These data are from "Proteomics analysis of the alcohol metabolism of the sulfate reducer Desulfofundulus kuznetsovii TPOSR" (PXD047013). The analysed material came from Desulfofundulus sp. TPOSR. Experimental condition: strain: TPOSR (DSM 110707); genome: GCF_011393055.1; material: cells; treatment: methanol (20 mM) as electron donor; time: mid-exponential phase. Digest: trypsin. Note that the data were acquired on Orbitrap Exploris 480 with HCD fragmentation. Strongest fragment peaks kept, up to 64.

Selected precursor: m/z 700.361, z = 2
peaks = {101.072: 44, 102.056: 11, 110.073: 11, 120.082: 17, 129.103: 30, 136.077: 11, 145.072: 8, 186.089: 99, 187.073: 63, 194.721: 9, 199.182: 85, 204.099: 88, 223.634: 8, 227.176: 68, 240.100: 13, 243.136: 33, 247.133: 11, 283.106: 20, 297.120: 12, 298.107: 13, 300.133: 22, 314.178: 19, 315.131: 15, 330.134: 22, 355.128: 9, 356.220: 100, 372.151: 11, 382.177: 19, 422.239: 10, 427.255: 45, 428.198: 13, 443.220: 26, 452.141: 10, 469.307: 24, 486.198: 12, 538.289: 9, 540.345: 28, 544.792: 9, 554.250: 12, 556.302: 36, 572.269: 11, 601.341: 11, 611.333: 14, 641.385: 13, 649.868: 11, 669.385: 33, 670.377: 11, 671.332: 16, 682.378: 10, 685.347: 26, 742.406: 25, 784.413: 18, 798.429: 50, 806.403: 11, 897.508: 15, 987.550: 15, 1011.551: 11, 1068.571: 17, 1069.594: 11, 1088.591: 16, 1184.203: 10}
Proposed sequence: ILELAEEVNGQQG - very strong, 99%
Molecular formula: C59H98N16O23
Matched intensity: 60%
Protein match: Uncharacterized protein (SAMN02745219_03495, A0A1M6MPC6)
Protein positions: 103-115
Order taken from the database: Q12-G13
Labelled peaks: 356.220: b3; 186.089: y2-18; 204.099: y2; 199.182: a2; 227.176: b2; 187.073: y2-17; 798.429: b7; 101.072: immonium Q; 669.385: b6; 243.136: int LE; 540.345: b5; 443.220: int ELAE; 469.307: b4; 330.134: int AEE; 300.133: int NGQ; 1068.571: b10; 897.508: b8; 315.131: y3-17; 486.198: y5-17; 102.056: immonium E; 372.151: y4-17; 1011.551: b9